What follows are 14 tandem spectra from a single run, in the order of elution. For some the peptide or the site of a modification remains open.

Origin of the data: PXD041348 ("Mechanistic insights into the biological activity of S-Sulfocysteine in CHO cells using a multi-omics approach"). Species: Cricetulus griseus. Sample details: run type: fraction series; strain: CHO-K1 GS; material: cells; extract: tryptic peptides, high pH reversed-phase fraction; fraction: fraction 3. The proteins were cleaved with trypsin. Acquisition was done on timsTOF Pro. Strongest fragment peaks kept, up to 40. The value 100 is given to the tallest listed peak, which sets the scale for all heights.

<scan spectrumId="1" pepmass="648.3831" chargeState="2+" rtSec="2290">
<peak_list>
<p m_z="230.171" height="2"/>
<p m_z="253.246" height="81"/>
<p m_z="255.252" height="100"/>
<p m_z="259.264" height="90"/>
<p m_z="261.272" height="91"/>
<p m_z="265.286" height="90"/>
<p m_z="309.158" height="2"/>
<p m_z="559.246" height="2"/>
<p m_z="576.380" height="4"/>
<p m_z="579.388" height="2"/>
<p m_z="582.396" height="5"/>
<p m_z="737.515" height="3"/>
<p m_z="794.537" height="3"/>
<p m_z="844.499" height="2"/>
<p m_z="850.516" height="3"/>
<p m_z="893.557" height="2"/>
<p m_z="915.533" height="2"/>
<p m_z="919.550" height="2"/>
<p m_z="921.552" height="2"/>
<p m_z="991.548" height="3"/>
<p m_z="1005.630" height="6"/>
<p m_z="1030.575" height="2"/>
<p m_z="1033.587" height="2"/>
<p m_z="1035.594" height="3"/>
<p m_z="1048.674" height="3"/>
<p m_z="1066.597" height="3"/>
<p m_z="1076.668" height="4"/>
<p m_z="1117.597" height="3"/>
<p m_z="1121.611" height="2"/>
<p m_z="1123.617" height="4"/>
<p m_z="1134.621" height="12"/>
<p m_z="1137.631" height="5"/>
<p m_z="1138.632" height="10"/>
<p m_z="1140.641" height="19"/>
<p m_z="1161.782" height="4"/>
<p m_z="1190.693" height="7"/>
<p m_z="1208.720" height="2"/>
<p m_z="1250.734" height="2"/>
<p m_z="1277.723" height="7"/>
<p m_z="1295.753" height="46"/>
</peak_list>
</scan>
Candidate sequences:
  [+304.2071]-K[+304.2071]GPNANS: 90%
Mass error: +2.0 ppm
Share of listed intensity explained: 10%
Neutral mass: 1294.752 Da
Matched peaks:
m/z 559.246: y6
m/z 737.515: b1
m/z 794.537: b2
m/z 1005.630: b4
m/z 1076.668: b5
m/z 1048.674: a5
m/z 1295.753: p

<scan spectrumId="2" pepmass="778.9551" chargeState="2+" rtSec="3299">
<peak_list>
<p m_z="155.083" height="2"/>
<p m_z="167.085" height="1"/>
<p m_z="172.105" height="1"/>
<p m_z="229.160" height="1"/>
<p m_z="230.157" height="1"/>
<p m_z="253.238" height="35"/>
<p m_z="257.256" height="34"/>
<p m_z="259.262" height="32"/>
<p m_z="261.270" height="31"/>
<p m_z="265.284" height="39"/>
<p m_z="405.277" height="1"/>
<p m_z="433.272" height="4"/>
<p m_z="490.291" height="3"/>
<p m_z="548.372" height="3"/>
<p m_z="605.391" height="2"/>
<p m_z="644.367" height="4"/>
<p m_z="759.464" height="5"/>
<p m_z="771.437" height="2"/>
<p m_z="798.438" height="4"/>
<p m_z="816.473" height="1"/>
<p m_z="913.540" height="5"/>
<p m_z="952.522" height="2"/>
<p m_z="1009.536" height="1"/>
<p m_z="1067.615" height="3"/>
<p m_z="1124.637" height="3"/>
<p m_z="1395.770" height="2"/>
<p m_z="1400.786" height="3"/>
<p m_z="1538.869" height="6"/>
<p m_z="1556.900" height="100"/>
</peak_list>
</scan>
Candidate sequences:
  [+304.2071]-QGPGPGPGGPK[+304.2071]: 90%
Mass error: -0.7 ppm
Share of listed intensity explained: 43%
Neutral mass: 1555.896 Da
Matched peaks:
m/z 548.372: y2
m/z 605.391: y3
m/z 759.464: y5
m/z 913.540: y7
m/z 1067.615: y9
m/z 1124.637: y10
m/z 433.272: b1
m/z 490.291: b2
m/z 644.367: b4
m/z 798.438: b6
m/z 952.522: b8
m/z 1009.536: b9
m/z 405.277: a1
m/z 1556.900: p

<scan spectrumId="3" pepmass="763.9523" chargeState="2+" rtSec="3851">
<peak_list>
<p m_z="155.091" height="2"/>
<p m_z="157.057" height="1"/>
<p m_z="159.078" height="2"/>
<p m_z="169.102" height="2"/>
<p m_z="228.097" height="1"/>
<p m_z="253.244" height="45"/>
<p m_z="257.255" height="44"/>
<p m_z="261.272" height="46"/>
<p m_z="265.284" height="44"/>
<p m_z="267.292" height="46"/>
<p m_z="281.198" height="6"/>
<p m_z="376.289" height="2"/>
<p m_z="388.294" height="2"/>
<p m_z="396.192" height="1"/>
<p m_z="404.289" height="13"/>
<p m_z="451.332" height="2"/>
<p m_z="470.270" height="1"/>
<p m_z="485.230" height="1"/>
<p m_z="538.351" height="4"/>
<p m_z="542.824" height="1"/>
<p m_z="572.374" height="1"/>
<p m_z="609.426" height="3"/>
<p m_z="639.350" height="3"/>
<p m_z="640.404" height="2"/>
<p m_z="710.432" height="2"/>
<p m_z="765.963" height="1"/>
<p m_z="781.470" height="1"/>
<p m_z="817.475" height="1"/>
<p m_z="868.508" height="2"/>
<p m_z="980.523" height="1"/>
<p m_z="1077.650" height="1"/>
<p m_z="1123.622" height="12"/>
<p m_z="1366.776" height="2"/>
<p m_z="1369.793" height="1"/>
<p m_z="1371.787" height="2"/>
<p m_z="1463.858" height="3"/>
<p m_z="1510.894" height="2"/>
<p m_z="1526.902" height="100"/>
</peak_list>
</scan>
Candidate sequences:
  [+304.2071]-VPASSAATSK[+304.2071]: 90%
Mass error: -4.0 ppm
Share of listed intensity explained: 34%
Neutral mass: 1525.890 Da
Matched peaks:
m/z 538.351: y2
m/z 710.432: y4
m/z 781.470: y5
m/z 868.508: y6
m/z 1123.622: y9
m/z 404.289: b1
m/z 572.374: b3
m/z 817.475: b6
m/z 376.289: a1
m/z 1526.902: p

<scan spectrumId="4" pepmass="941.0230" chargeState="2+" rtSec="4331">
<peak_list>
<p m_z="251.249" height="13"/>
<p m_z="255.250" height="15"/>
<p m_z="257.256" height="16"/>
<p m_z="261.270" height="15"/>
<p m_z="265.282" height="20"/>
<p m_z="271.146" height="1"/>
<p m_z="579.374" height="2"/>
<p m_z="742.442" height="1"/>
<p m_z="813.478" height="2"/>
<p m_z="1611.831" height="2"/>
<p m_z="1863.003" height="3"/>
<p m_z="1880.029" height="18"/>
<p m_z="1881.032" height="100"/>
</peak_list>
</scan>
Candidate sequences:
  [+304.2071]-TSQQGYVAYQK[+304.2071]: 90%
Mass error: +1.3 ppm
Share of listed intensity explained: 50%
Neutral mass: 1880.031 Da
Matched peaks:
m/z 579.374: y2
m/z 742.442: y3
m/z 813.478: y4
m/z 1881.032: p

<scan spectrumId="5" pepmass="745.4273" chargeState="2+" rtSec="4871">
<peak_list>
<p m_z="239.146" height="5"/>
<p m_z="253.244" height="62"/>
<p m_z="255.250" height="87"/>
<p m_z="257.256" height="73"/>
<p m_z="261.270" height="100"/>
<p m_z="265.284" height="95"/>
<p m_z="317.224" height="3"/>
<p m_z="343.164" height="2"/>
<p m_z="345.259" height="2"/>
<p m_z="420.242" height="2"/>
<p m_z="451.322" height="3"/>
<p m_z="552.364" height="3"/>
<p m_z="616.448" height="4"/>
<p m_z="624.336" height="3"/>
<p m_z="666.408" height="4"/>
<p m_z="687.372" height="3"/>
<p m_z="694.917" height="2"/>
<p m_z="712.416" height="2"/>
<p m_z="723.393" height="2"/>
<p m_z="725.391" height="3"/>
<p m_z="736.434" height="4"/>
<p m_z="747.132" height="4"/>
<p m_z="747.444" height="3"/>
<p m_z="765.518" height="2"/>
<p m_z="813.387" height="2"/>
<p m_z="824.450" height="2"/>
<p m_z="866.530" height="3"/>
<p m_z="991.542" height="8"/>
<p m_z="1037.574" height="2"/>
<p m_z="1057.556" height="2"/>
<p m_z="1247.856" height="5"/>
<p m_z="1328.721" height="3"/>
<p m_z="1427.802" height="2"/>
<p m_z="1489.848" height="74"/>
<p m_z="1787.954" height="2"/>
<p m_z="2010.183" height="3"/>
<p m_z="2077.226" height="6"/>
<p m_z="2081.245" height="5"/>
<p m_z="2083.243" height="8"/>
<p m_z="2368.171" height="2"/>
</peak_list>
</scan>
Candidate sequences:
  [+304.2071]-DGFTVNTK[+304.2071]: 90%
Mass error: -2.2 ppm
Share of listed intensity explained: 17%
Neutral mass: 1488.840 Da
Matched peaks:
m/z 451.322: y1
m/z 552.364: y2
m/z 666.408: y3
m/z 866.530: y5
m/z 420.242: b1
m/z 624.336: b3
m/z 725.391: b4
m/z 824.450: b5
m/z 736.434: p-H2O 2+
m/z 1489.848: p

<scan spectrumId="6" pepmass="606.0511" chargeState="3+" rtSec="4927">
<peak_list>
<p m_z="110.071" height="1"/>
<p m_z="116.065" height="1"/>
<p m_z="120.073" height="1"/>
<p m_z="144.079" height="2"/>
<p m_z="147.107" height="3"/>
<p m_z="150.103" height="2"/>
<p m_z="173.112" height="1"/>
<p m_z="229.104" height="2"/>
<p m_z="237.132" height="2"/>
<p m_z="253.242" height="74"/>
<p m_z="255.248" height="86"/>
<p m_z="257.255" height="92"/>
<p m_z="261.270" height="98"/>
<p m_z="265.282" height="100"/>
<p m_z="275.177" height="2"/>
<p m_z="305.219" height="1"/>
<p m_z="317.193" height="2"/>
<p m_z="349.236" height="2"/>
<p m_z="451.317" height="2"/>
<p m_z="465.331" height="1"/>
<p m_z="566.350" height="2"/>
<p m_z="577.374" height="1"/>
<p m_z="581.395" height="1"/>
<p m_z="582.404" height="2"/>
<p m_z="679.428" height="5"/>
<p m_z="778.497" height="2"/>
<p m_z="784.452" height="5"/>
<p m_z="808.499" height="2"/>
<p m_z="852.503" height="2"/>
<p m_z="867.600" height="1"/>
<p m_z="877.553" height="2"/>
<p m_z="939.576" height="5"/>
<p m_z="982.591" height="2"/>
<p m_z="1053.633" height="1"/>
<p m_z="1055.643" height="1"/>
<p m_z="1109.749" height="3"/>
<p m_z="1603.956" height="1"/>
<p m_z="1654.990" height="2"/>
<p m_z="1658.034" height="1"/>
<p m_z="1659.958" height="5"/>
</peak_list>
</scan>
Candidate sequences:
  [+304.2071]-K[+304.2071]SDVVLDK[+304.2071]: 90%
Mass error: +1.5 ppm
Share of listed intensity explained: 4%
Neutral mass: 1815.131 Da
Matched peaks:
m/z 451.317: y1
m/z 566.350: y2
m/z 679.428: y3
m/z 778.497: y4
m/z 877.553: y5
m/z 939.576: b3

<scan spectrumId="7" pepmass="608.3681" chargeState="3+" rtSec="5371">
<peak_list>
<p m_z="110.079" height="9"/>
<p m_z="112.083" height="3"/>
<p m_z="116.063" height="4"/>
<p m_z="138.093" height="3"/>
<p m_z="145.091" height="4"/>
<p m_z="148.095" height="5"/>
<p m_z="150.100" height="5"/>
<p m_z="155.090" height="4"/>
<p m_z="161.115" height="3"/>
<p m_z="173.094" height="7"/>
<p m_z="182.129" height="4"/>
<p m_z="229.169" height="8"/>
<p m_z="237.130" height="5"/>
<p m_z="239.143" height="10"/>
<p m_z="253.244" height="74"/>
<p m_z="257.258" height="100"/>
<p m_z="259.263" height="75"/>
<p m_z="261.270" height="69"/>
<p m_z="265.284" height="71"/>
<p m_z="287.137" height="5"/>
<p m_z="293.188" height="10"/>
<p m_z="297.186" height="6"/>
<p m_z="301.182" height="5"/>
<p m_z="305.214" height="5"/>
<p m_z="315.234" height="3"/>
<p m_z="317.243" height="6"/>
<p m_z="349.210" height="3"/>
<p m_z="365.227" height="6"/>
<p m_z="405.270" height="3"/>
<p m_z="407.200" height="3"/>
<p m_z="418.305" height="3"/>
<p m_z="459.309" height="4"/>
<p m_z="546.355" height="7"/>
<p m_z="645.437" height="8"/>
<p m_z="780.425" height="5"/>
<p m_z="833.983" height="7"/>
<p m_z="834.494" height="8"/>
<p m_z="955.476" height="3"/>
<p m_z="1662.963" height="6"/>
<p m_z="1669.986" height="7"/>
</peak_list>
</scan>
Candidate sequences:
  [+304.2071]-IQVLEAEREK[+304.2071]: 85%
Mass error: +0.8 ppm
Share of listed intensity explained: 4%
Neutral mass: 1822.082 Da
Matched peaks:
m/z 418.305: b1
m/z 546.355: b2
m/z 645.437: b3
m/z 305.214: cleaved tag

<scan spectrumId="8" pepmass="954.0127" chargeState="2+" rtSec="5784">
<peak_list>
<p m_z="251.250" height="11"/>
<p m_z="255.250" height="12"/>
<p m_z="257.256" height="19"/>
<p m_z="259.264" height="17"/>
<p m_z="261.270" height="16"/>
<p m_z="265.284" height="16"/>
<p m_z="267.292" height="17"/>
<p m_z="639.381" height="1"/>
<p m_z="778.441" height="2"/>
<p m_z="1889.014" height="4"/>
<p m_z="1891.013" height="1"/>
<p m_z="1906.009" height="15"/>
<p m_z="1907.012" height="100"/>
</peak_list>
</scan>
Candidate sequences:
  [+304.2071]-SSGIESGAFQGMK[+304.2071]: 60%
Neutral mass: 1906.011 Da
Matched peaks:
m/z 639.381: y3
m/z 778.441: b5
m/z 1907.012: p

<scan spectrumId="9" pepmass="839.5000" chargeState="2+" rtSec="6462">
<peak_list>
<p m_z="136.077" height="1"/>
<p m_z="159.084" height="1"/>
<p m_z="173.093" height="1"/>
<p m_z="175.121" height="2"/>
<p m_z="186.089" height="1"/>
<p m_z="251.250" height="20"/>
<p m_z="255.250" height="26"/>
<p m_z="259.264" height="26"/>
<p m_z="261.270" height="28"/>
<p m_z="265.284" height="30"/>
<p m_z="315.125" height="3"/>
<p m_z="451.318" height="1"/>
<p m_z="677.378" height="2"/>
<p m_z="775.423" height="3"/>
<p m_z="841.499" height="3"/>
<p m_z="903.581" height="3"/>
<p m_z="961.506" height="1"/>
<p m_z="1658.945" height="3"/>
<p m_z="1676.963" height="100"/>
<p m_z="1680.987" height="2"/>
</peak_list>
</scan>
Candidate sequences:
  [+304.2071]-QDLNPELLK[+304.2071]: 90%
Mass error: -6.2 ppm
Share of listed intensity explained: 3%
Neutral mass: 1676.985 Da
Matched peaks:
m/z 451.318: y1
m/z 903.581: y5
m/z 775.423: b4

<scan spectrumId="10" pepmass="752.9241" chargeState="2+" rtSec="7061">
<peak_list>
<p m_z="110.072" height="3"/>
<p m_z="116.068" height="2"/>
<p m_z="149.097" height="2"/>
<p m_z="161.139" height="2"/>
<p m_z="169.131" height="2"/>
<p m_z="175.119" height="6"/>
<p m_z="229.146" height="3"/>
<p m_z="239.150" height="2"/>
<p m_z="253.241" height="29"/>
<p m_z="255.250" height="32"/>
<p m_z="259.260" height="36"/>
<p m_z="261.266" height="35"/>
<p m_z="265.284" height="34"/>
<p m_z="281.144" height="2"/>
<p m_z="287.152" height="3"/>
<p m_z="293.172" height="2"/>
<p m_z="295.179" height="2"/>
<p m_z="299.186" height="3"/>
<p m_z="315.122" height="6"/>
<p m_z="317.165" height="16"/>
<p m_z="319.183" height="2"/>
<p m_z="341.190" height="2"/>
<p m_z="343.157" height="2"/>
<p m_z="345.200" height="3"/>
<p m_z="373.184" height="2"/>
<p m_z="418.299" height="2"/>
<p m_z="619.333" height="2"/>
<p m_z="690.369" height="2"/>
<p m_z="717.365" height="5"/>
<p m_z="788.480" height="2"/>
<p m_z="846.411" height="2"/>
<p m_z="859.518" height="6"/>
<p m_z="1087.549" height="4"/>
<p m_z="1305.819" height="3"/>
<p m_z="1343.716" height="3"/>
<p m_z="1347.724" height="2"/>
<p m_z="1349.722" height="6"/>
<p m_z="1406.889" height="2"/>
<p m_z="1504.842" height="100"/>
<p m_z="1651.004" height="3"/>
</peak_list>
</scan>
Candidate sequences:
  [+304.2071]-ILQEAWVEGR: 90%
Mass error: -2.2 ppm
Share of listed intensity explained: 33%
Neutral mass: 1503.834 Da
Matched peaks:
m/z 175.119: y1
m/z 717.365: y6
m/z 846.411: y7
m/z 1087.549: y9
m/z 418.299: b1
m/z 788.480: b4
m/z 859.518: b5
m/z 1504.842: p

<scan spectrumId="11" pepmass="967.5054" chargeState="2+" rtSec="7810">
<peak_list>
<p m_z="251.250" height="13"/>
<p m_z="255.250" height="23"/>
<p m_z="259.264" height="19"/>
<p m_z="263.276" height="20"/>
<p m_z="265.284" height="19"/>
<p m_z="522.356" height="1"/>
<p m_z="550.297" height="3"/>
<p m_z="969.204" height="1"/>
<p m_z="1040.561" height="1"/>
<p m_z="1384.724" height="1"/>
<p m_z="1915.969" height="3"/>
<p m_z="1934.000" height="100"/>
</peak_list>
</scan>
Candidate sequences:
  [+304.2071]-MNPFTC[+57.0215]LEDAK[+304.2071]: 60%
Neutral mass: 1932.996 Da
Matched peaks:
m/z 522.356: y2
m/z 1384.724: y9
m/z 550.297: b2
m/z 1934.000: p

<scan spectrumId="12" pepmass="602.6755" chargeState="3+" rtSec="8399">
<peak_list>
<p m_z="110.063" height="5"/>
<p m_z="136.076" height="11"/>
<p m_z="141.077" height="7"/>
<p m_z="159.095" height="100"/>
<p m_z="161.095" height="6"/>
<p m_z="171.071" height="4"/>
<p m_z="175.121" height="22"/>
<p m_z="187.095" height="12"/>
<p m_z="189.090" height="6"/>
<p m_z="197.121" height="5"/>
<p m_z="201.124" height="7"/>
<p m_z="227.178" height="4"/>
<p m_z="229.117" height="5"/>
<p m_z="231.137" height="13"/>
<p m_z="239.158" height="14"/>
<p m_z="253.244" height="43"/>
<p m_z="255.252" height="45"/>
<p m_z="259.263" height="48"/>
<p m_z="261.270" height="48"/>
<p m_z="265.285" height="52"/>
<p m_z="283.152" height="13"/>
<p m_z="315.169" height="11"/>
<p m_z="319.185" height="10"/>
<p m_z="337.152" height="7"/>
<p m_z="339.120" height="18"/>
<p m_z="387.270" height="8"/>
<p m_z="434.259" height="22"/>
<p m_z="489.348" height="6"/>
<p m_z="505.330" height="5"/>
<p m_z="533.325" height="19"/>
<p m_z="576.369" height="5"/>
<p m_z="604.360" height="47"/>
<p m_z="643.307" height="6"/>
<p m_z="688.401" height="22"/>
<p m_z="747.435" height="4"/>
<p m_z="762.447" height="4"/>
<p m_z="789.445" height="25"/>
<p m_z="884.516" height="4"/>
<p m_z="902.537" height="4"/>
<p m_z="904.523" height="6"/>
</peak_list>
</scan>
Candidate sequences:
  [+304.2071]-EVAWNLTSVDLVR: 99%
Mass error: +2.1 ppm
Share of listed intensity explained: 26%
Neutral mass: 1805.005 Da
Matched peaks:
m/z 175.121: y1
m/z 387.270: y3
m/z 688.401: y6
m/z 789.445: y7
m/z 902.537: y8
m/z 434.259: b1
m/z 533.325: b2
m/z 604.360: b3
m/z 884.516: y8-H2O
m/z 505.330: a2
m/z 576.369: a3

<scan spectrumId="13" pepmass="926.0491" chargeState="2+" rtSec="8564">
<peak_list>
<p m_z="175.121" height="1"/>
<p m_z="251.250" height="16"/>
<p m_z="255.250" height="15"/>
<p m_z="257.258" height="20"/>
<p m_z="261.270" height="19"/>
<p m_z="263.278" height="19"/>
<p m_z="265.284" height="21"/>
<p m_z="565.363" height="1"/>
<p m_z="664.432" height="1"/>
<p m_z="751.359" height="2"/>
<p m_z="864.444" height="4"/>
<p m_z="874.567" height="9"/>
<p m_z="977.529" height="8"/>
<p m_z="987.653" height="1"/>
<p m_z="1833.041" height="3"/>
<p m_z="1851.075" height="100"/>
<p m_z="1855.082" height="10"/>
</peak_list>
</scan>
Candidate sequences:
  [+304.2071]-GMEELIPLVNK[+304.2071]: 90%
Mass error: +0.2 ppm
Share of listed intensity explained: 11%
Neutral mass: 1850.084 Da
Matched peaks:
m/z 565.363: y2
m/z 664.432: y3
m/z 874.567: y5
m/z 987.653: y6
m/z 751.359: b4
m/z 864.444: b5
m/z 977.529: b6

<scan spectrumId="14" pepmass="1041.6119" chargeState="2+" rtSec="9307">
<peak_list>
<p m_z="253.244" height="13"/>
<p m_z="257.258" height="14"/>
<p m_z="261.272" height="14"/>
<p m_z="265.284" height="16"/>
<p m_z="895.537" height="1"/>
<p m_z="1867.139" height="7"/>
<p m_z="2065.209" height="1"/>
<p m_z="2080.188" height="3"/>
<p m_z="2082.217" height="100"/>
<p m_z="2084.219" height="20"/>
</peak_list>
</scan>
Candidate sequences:
  [+42.0106]-GDPSK[+304.2071]QDILAIFK[+304.2071]: 60%
Neutral mass: 2081.209 Da
Matched peaks:
m/z 2082.217: p